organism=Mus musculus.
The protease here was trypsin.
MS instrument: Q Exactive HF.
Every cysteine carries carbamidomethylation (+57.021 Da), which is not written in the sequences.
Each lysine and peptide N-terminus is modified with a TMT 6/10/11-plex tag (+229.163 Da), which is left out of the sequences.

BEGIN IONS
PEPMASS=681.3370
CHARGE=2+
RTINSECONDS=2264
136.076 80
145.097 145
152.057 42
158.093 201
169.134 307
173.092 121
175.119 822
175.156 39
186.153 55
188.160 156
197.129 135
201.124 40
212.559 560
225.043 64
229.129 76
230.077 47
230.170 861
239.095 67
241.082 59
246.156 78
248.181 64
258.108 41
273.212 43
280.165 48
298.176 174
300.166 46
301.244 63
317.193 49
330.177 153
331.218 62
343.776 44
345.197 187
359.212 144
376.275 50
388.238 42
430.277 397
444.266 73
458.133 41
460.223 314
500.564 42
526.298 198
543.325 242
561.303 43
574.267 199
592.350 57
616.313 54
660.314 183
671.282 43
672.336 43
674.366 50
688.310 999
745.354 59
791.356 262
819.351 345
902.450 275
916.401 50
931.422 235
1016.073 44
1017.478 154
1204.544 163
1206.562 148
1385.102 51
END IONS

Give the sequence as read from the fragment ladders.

Neutral precursor mass: 1360.659 Da, from m/z 681.3370 at charge 2+.

The y series is read from the C-terminus and starts from water plus a proton (19.018):
y1 175.119: +156.101 = R
y2 246.156: +71.037 = A
y? 543.325: +297.169 = a gap that this step does not resolve
y? 674.366: +131.041 = M
y? 902.450: +228.084 = a gap consistent with M + P, or N + N
y? 1017.478: +115.028 = D
Step from the last y ion to MH+: 344.19 = D with the terminal +229.16

Stepping through the b ions from the N-terminus, beginning from a proton (1.007):
b1 345.197: +344.190 = D with the terminal +229.16
b2 460.223: +115.026 = D
b3 574.267: +114.044 = N
b4 688.310: +114.043 = N
b5 819.351: +131.041 = M
b6 916.401: +97.050 = P

Joining the ladders at b 916.401 and y 246.156: 200.12 = a gap consistent with L/I + S, or T + V

Result: DDNNMP[200.12]AR, incomplete where a mass is shown.

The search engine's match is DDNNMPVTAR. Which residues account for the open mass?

200.12: VT, 200.116 by calculation
Total: 1360.661 Da calculated, 1360.659 Da from the precursor.

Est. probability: 99%
Ions assigned: 175.119 y(1), 246.156 y(2), 543.325 y(5), 674.366 y(6), 902.450 y(8), 1017.478 y(9), 345.197 b(1), 460.223 b(2), 574.267 b(3), 688.310 b(4), 819.351 b(5), 916.401 b(6), 158.093 y(1)-NH3, 229.129 y(2)-NH3, 330.177 y(3)-NH3, 526.298 y(5)-NH3, 671.282 b(4)-NH3, 660.314 a(4), 791.356 a(5), 672.336 prec-H2O^2, 145.097 int. TA-CO, 169.134 int. PV-CO, 173.092 int. TA, 197.129 int. PV, 201.124 int. VT, 230.077 int. DN, 280.165 int. PVT-H2O, 298.176 int. PVT, 230.170 cleaved tag
Probable co-eluting peptide: EQEEADIAAR, 2+, precursor 680.85. Ions: 317.193 y(3), 430.277 y(4), 616.313 b(3), 745.354 b(4), 931.422 b(6)